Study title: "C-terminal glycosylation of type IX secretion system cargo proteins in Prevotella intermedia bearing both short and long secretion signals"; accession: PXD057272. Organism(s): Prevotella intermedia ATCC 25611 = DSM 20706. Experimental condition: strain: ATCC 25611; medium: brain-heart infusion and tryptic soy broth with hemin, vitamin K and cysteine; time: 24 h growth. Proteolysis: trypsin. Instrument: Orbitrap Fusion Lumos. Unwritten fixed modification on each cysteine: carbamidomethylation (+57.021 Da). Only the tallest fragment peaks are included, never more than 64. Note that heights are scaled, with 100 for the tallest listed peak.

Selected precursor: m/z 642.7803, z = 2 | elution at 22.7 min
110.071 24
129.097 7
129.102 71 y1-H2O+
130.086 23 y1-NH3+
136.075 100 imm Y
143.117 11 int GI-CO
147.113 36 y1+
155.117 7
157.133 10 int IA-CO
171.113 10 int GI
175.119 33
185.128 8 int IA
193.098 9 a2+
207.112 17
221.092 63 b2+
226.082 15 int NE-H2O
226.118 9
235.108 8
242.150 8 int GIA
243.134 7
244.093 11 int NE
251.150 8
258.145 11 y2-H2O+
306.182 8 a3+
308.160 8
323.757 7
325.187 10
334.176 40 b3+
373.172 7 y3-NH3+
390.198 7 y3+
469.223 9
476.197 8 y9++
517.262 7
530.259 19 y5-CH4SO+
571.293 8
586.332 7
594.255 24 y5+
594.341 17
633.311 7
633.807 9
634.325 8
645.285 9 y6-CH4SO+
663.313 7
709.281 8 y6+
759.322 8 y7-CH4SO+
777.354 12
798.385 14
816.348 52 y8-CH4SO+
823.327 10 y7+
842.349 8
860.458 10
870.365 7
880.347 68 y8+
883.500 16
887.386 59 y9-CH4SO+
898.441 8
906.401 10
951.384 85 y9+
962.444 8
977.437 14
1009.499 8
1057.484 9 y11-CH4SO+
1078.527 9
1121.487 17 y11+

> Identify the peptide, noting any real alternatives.
YGIAGNDGM[Oxidation]NEK (99%)

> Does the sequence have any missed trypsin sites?
Zero.

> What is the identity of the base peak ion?
Peak m/z 136.075 -> imm Y: the immonium ion of tyrosine.

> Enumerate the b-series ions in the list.
b2 and b3.